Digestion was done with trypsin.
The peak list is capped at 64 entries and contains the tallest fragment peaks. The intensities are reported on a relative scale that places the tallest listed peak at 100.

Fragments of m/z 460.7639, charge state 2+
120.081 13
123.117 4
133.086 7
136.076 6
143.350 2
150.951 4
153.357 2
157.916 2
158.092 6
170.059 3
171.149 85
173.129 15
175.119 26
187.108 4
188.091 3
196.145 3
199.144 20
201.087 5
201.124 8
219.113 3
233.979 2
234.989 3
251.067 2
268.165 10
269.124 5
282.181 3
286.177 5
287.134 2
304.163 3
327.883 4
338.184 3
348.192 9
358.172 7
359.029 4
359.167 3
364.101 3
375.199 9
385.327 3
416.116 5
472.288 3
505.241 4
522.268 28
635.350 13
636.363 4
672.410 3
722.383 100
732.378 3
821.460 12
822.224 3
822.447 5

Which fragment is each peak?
[(175.12, "y1 +R"), (304.16, "y2 +E"), (375.20, "y3 +A"), (522.27, "y4 +F"), (635.35, "y5 +L"), (722.38, "y6 +S"), (821.46, "y7 +V"), (199.14, "b2 +VV"), (286.18, "b3 +S"), (158.09, "y1-NH3"), (287.13, "y2-NH3"), (358.17, "y3-NH3"), (505.24, "y4-NH3"), (268.17, "b3-H2O"), (171.15, "a2"), (173.13, "int SL-CO"), (187.11, "int VS"), (201.09, "int AE"), (201.12, "int SL"), (219.11, "int FA"), (348.19, "int SLF"), (120.08, "F immonium")]

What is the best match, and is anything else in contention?
VVSLFAER
Certainty: confident
Could also be: n/a

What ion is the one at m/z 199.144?
At m/z 199.144: b2, corresponding to the first 2 residues (VV), charge 1+.

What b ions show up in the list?
b2 and b3.

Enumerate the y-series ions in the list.
y1, y2, y3, y4, y5, y6 and y7.

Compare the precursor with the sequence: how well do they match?
theoretical_mz=460.7636; error=+0.6 ppm.